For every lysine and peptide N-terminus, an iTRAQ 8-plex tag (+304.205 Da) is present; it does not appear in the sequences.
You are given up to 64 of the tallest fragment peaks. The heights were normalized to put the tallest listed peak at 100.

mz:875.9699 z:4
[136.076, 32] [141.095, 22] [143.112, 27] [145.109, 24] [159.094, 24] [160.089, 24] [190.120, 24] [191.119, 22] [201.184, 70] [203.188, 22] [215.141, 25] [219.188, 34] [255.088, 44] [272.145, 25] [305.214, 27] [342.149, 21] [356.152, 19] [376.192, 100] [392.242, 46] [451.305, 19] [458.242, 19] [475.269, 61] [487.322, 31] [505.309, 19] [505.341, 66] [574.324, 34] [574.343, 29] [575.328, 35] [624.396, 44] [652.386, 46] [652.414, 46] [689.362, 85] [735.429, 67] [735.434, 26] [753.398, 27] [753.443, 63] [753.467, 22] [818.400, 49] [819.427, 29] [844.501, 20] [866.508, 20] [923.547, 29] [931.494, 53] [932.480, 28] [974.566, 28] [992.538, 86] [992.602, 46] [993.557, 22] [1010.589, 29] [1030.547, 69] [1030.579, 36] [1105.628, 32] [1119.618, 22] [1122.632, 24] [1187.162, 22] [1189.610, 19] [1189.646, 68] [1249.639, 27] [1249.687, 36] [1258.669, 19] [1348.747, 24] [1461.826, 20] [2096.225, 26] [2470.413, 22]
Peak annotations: {"376.19": "y3 +SNR", "475.27": "y4 +V", "574.32": "y5 +V", "689.36": "y6 +D", "818.40": "y7 +E", "931.49": "y8 +L", "1030.55": "y9 +V", "1258.67": "y11 +EV", "1189.65": "y18²⁺", "392.24": "b1 +S", "652.39": "b3 +LF", "753.44": "b4 +T", "923.55": "b6 +IG", "1010.59": "b7 +S", "2096.23": "b14", "458.24": "y4-NH3", "487.32": "b2-H2O", "735.43": "b4-H2O", "624.40": "a3", "305.21": "whole tag"}
First choice: SLFTIGSLPSNKLEFEVVLEDVVSNR
ID confidence: 99%
Molecular formula: C144[13C]14H258N38[15N]2O48 | Calculated monoisotopic mass: 3499.9388 Da | Mass error: -25.2 ppm | Intensity explained: 41% | Taxon: Arachis hypogaea | Measured neutral mass: 3499.850 Da | Residues the ladder does not order: L2-F3, I5-G6, P9-E14, E16-V17, S24-R26

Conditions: Derived from Arachis hypogaea. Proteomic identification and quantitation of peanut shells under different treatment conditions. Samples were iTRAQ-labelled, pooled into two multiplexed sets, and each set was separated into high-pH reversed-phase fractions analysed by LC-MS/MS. The protease here was trypsin. MS used: TripleTOF 5600.